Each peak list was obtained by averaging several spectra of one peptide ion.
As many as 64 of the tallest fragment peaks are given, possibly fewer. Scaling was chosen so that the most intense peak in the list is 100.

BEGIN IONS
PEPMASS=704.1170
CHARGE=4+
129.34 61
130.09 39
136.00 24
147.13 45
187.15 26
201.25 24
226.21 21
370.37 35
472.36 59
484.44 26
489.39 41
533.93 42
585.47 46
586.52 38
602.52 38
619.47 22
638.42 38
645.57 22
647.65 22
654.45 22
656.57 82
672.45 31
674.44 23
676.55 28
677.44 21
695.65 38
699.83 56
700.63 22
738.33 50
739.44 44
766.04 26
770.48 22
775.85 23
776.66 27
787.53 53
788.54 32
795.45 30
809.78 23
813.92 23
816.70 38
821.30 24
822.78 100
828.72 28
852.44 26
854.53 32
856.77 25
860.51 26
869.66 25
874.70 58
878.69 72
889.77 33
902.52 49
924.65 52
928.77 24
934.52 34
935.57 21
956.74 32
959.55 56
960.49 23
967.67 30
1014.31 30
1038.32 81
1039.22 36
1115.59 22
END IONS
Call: RTLTISDN(deam)GVGMTRDEVIDHLGTIAK (near certain)
Elemental formula: C118H201N35O42S | Share of listed intensity explained: 52%
Identified fragments: 147.13 is y1, 201.25 is y2-17, 370.37 is y7^2+, 472.36 is b4, 484.44 is y9^2+, 489.39 is y5, 533.93 is y10^2+, 585.47 is b5, 602.52 is y6, 638.42 is y18^3+, 654.45 is b6-18, 672.45 is b6, 674.44 is b13^2+, 676.55 is y19^3+, 699.83 is precursor-18^4+, 770.48 is b7-17, 787.53 is b7, 788.54 is b7 iso1, 828.72 is b23^3+, 854.53 is y8, 869.66 is y16-18^2+, 874.70 is b16^2+, 878.69 is y16^2+, 902.52 is b8, 956.74 is y18^2+, 959.55 is b9, 960.49 is b9 iso1, 967.67 is y9, 1014.31 is y19^2+, 1038.32 is b19^2+, 1115.59 is b11

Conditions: Sample source (organism): Zea mays. Fragmentation technique: HCD. Fragments were measured at unit resolution, so match them within 0.5 m/z.